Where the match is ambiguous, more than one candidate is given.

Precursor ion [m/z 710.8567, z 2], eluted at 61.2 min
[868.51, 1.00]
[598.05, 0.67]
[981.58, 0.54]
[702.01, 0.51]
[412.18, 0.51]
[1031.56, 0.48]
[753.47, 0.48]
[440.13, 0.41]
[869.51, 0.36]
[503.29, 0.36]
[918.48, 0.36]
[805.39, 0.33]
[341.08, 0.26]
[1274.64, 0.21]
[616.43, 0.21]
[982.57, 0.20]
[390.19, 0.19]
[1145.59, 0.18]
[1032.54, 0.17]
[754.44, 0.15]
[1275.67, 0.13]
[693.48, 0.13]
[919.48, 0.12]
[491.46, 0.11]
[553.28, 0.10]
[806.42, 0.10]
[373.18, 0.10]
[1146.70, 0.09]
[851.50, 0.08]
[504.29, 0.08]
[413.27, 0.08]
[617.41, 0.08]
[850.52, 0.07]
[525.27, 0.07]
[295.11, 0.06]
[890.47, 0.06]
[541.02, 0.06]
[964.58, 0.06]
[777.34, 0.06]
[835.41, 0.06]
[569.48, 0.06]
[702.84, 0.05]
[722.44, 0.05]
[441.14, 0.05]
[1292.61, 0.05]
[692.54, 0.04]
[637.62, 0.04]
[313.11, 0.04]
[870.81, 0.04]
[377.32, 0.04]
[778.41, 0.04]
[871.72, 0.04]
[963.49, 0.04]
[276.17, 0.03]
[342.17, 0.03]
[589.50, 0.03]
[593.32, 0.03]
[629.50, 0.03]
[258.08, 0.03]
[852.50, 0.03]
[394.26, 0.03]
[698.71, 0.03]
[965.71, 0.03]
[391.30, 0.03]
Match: [-17.0265]-QDGGVIDHILNEK
How sure: firm, 99%
Also possible: none
Molecular formula: C61H97N17O22
Intensity explained: 91%
Backbone bonds with an ion: 11 of 12
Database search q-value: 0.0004
Precursor neutral mass: 1419.699 Da
Residues whose order the peaks leave open: Q1-D2
What each peak is: 276.17: y2 | 313.11: a4 | 341.08: b4 | 373.18: y3-NH3 | 377.32: y6^2+ | 390.19: y3 | 391.30: y3 M+1 | 412.18: a5 | 440.13: b5 | 441.14: b5 M+1 | 491.46: y8^2+ | 503.29: y4 | 504.29: y4 M+1 | 525.27: a6 | 541.02: y9^2+ | 553.28: b6 | 569.48: y10^2+ | 598.05: y11^2+ | 616.43: y5 | 617.41: y5 M+1 | 702.01: p-H2O^2+ | 753.47: y6 | 754.44: y6 M+1 | 805.39: b8 | 806.42: b8 M+1 | 850.52: y7-H2O | 851.50: y7-NH3 | 852.50: y7-NH3 M+1 | 868.51: y7 | 869.51: y7 M+1 | 890.47: a9 | 918.48: b9 | 919.48: b9 M+1 | 963.49: y8-H2O | 964.58: y8-NH3 | 965.71: y8-NH3 M+1 | 981.58: y8 | 982.57: y8 M+1 | 1031.56: b10 | 1032.54: b10 M+1 | 1145.59: b11 | 1146.70: b11 M+1 | 1274.64: b12 | 1275.67: b12 M+1 | 1292.61: y12-NH3

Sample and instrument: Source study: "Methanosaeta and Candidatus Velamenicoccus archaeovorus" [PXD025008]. Metaproteomics of a methanogenic limonene-degrading enrichment culture containing Methanosaeta and the Omnitrophica (OP3) epibiont Candidatus Velamenicoccus archaeovorus, to study its predatory metabolism. Two replicate cultures were split by differential centrifugation into three cell fractions (10kS cells, 100S aggregates, 100S cells), each separated by SDS-PAGE into 10 gel slices. Sample conditions: run type: fraction series; organism: Methanosaeta and Candidatus Velamenicoccus archaeovorus (enrichment culture); material: cells; medium: methanogenic medium with limonene as carbon source; fraction: gel slice 10. The protease used was trypsin. Peptides were fragmented with CID and the spectra were recorded on LTQ Orbitrap Velos. Fragment tolerance: 0.5 m/z.